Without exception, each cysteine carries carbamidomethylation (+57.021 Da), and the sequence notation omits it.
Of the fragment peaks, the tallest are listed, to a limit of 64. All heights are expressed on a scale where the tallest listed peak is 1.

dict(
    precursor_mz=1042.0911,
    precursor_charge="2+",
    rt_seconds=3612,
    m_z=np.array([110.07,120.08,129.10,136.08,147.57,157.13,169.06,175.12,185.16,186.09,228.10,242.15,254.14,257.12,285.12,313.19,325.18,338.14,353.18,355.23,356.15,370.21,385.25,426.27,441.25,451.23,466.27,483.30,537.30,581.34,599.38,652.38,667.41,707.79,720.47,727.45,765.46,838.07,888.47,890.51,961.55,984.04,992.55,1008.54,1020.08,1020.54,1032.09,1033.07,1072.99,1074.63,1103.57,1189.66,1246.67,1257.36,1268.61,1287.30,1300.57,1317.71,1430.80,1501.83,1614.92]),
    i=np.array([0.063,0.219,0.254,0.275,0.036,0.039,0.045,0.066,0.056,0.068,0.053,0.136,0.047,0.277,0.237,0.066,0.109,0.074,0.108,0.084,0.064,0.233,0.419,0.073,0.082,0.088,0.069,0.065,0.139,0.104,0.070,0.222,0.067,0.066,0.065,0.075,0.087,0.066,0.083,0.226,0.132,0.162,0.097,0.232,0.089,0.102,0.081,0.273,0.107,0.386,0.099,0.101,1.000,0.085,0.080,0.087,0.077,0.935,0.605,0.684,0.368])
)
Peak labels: y1 +R (175.12) | y3 +PL (385.25) | y5 +TL (599.38) | y6 +Q (727.45) | y7 +Y (890.51) | y8 +A (961.55) | y9 +L (1074.63) | y10 +D (1189.66) | y11 +G (1246.67) | y12 +A (1317.71) | y13 +L (1430.80) | y14 +A (1501.83) | y15 +L (1614.92) | y19++ (992.55) | b2 +[Acetyl]-GQ (228.10) | b3 +G (285.12) | b4 +A (356.15) | y19-NH3++ (984.04) | b4-H2O (338.14) | b5-H2O (451.23) | a3 (257.12) | precursor-H2O++ (1033.07) | internal QG (186.09) | internal GAI (242.15) | internal ALAG (313.19) | internal GAIL (355.23) | internal QGAI (370.21) | Y immonium (136.08)
Ranked matches:
1. [Acetyl]-GQGAILALAGDLAYQTLPLR (0.90)
Mods: acetylation on the N-terminus | Chemical formula: C94H155N25O28 | Monoisotopic mass: 2082.1473 Da | Mass error: +9.7 ppm | Cleavages seen: 17 of 19 | Taxon: Homo sapiens | Measured neutral mass: 2082.168 Da | Residues the ladder does not order: T16-L17, P18-L19

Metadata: organism=Homo sapiens. The proteins were cleaved with trypsin. The peptide ions were fragmented by HCD.